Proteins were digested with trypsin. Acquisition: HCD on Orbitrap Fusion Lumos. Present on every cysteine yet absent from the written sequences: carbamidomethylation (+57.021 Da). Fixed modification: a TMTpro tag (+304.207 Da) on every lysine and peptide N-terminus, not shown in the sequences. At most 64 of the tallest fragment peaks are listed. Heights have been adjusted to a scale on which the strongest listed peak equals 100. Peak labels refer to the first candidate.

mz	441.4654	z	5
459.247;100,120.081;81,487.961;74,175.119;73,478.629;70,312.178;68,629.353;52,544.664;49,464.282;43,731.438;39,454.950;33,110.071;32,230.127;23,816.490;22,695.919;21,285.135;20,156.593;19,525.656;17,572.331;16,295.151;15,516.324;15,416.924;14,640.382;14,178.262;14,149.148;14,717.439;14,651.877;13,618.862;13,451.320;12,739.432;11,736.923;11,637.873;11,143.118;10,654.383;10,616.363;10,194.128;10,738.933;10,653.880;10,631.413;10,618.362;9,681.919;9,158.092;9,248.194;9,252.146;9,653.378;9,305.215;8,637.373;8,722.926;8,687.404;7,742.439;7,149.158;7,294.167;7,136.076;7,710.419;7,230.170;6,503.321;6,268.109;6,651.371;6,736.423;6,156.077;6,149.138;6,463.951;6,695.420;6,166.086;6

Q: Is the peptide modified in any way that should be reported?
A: No modification to report.

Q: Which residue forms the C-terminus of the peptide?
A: Arginine (R)

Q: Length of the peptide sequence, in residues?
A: 14 amino acid residues.

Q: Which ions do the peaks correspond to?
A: 175.119 [y1 +R], 312.178 [y2 +H], 156.593 [y2^2], 459.247 [y3 +F], 230.127 [y3^2], 572.331 [y4 +L], 629.353 [y5 +G], 742.439 [y6 +L], 416.924 [b5^3], 695.919 [b7^2 +AA], 464.282 [b7^3], 731.438 [b8^2 +A], 487.961 [b8^3], 525.656 [b9^3 +L], 816.490 [b10^2 +G], 544.664 [b10^3], 158.092 [y1-NH3], 294.167 [y2-H2O], 295.151 [y2-NH3], 503.321 [b3-NH3^2], 616.363 [b5-NH3^2], 687.404 [b7-NH3^2], 722.926 [b8-NH3^2], 285.135 [int FH], 110.071 [imm H], 120.081 [imm F], 305.215 [intact tag]

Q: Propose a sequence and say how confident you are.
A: EKRPEAAALGLFHR
Assignment confidence: firm
Also possible: nothing close